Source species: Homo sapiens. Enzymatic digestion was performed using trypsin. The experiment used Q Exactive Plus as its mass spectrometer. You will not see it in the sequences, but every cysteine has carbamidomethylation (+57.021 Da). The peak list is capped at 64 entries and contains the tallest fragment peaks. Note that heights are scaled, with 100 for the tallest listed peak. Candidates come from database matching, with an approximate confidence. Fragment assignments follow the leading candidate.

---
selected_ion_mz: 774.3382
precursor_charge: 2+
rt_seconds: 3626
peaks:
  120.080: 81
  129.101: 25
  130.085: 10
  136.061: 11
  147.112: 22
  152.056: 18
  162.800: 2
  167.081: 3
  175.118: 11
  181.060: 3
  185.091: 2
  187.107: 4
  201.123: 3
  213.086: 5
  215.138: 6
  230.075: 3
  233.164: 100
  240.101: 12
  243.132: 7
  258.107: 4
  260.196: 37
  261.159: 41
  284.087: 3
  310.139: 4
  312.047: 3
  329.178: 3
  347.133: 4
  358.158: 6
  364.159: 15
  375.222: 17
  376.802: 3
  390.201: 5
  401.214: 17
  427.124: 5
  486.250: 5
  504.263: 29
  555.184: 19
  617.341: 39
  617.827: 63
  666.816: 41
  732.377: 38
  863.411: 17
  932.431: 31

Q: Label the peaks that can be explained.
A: 147.112 y1, 260.196 y2, 375.222 y3, 504.263 y4, 617.341 y5, 732.377 y6, 863.411 y7, 261.159 b2, 390.201 b3, 129.101 y1-18, 130.085 y1-17, 486.250 y4-18, 932.431 y8-98, 233.164 a2, 215.138 internal-LE-28, 243.132 internal-LE, 258.107 internal-EQ, 358.158 internal-DIE, 120.080 immonium F

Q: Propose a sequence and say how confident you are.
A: FLEQS(ph)MDIEDLK
Certainty: very high, 99%

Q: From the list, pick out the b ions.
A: b2 and b3.

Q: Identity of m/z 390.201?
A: The identity of the m/z 390.201 peak is b3: the first 3 residues (FLE), charge 1+.

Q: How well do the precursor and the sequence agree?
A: The deviation from the calculated m/z of 774.3386 is -0.5 ppm.